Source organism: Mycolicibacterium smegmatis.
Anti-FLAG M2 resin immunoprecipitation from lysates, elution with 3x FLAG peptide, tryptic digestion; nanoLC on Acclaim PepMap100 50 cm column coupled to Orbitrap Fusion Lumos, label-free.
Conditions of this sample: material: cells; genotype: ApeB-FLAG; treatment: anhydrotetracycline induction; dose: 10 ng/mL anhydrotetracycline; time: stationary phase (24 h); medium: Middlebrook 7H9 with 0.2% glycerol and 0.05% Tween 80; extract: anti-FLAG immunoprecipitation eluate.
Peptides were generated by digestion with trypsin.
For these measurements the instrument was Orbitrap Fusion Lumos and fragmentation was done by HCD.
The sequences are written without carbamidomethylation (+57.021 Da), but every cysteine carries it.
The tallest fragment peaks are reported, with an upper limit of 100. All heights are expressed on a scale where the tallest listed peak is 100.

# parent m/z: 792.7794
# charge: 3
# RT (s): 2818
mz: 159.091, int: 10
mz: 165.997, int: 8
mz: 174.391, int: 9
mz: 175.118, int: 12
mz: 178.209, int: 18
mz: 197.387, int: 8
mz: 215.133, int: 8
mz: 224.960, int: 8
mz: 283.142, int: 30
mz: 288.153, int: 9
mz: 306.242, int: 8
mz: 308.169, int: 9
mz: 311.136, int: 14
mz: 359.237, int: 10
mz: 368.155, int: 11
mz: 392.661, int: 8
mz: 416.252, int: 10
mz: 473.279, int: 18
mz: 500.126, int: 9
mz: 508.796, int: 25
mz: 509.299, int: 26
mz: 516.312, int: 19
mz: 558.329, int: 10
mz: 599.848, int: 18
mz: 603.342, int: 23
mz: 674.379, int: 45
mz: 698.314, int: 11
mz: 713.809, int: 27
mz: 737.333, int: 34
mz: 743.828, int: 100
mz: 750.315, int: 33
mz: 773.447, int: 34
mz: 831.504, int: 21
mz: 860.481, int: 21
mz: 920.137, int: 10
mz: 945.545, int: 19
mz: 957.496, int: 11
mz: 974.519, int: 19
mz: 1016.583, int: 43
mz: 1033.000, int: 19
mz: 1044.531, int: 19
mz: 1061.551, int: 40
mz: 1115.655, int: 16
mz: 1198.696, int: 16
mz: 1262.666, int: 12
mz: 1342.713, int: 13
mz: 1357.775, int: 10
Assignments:
m/z 516.312: y5
m/z 603.342: y6 +S
m/z 674.379: y7 +A
m/z 773.447: y8 +V
m/z 860.481: y9 +S
m/z 974.519: y10 +N
m/z 1061.551: y11 +S
m/z 308.169: b3 +VAH
m/z 831.504: b8
m/z 416.252: b8^2
m/z 945.545: b9 +N
m/z 473.279: b9^2
m/z 1016.583: b10 +A
m/z 508.796: b10^2
m/z 1115.655: b11 +V
m/z 558.329: b11^2
m/z 957.496: y10-NH3
m/z 1044.531: y11-NH3
m/z 1342.713: y14-H2O
m/z 1198.696: b12-H2O
m/z 599.848: b12-H2O^2
m/z 288.153: TVS internal
m/z 509.299: b10^2 isotope
Match: VAHPTLLVNAVTVSNSVASGAQIK
Reliability: confident
Theoretical neutral mass: 2375.3173 Da
Intensity explained: 53%
Cleavages seen: 12 of 23
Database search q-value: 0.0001
Measured neutral mass: 2375.316 Da
Order not fixed by the main ion series: V1-H3, P4-V8, T12-V13, G20-K24